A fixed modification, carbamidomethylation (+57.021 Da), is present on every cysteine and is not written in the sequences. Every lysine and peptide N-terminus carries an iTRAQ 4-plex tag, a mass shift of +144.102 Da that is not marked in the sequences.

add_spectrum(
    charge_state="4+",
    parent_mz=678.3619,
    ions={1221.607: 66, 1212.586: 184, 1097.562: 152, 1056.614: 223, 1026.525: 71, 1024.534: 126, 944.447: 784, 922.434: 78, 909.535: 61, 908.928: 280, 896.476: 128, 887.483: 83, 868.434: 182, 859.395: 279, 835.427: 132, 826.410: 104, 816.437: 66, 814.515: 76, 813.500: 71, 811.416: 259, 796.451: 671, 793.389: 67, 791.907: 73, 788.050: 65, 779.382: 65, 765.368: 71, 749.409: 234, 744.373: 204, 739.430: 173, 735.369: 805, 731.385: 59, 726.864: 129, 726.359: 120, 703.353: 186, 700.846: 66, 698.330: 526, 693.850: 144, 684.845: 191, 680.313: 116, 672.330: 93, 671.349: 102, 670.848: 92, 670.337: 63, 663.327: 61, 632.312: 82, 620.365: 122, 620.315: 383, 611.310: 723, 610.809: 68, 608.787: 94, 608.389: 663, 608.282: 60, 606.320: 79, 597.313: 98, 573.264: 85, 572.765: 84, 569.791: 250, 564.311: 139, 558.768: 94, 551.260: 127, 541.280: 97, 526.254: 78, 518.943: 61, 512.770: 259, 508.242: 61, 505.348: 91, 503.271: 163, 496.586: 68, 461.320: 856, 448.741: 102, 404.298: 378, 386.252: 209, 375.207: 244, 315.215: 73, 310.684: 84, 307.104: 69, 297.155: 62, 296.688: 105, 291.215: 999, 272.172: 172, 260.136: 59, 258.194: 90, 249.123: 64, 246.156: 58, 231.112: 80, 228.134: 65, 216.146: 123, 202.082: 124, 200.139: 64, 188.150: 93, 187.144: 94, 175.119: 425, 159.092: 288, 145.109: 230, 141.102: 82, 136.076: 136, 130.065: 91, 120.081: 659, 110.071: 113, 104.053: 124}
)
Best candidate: LQPHEFQGGTFTISNLGMFGIK, near certain, 99%
Mods: only the fixed ones
Formula: C119[13C]6H192N30[15N]2O33S
Matched intensity: 55%
Organism: Mus musculus
Neutral mass: 2709.418 Da
Stretches of unproven order: P3-H4, I13-N15
Fragment annotation:
M immonium	104.05
H immonium	110.07
F immonium	120.08
intact tag	145.11
internal NL-CO	200.14
internal SN	202.08
internal NL	228.13
internal TF-H2O	231.11
internal TF	249.12
b1+	258.19
y1+	291.22
b4++	310.68
b5++	375.21
b2+	386.25
y2+	404.30
b6++	448.74
y3+	461.32
b7++	512.77
b8++	541.28
b9++	569.79
y4+	608.39
b10-H2O++	611.31
b10++	620.32
b4+	620.37
b11-H2O++	684.85
b11++	693.85
b12-H2O++	735.37
y5+	739.43
b12++	744.37
b5+	749.41
b13-H2O++	791.91
y6+	796.45
b14-H2O++	835.43
b6+	896.48
y7+	909.54
b7+	1024.53
b10-H2O+	1221.61

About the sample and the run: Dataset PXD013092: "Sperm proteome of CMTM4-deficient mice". The material is from Mus musculus. Sample conditions: material: sperm; itraq mix: Cmtm4 knockout and wild type. Digestion protease: trypsin. Run on Q Exactive.